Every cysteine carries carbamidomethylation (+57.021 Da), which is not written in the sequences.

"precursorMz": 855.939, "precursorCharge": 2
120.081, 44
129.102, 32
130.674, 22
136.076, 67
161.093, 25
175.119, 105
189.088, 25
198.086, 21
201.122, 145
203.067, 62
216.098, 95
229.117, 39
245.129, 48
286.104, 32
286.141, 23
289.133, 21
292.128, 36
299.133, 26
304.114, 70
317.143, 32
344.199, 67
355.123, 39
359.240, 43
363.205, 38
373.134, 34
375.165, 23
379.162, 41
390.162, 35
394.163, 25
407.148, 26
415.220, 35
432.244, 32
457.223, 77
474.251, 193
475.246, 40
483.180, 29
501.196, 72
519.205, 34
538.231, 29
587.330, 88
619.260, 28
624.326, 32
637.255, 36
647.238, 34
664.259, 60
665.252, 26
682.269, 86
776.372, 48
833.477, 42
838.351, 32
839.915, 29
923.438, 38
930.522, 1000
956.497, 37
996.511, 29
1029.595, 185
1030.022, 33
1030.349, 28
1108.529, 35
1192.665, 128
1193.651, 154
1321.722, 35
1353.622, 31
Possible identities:
1. SDTSQYVPFVLPAMR	90%
Mods: none
Elemental formula: C77H119N19O23S
Calculated monoisotopic mass: 1709.8447 Da
Cleavages seen: 9 of 14
Source protein: Glucan endo-1,3-beta-glucosidase, acidic-like (OLEA9_A106246, A0A8S0UQC7)
Residues: 128-142
Organism: Olea europaea
Order taken from the database: S1-D2, S4-Q5, F9-V10, P12-M14
Annotation: 930.522 y(8) | 474.251 y(4) | 1029.595 y(9) | 1192.665 y(10) | 175.119 y(1) | 216.098 int(SQ) | 587.330 y(5) | 682.269 b(6) | 457.223 y(4)-NH3 | 501.196 b(5)-H2O | 304.114 b(3) | 344.199 int(VPF) | 136.076 immonium Y | 203.067 b(2) | 664.259 b(6)-H2O | 245.129 int(PF) | 120.081 immonium F | 833.477 y(7) | 379.162 int(SQY) | 292.128 int(QY) | 519.205 b(5) | 373.134 b(4)-H2O | 286.104 b(3)-H2O | 189.088 int(TS) | 161.093 int(TS-CO) | 198.086 int(SQ-H2O) | 289.133 y(2)-NH3

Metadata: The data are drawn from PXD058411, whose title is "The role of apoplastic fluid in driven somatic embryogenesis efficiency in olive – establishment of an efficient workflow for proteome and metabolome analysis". The sample was sourced from Olea europaea subsp. europaea. Sample details: strain: cultivar Galega vulgar, embryogenic line; material: conditioned culture medium (secretome). The protease here was trypsin. Note that the instrument was Orbitrap Exploris 240.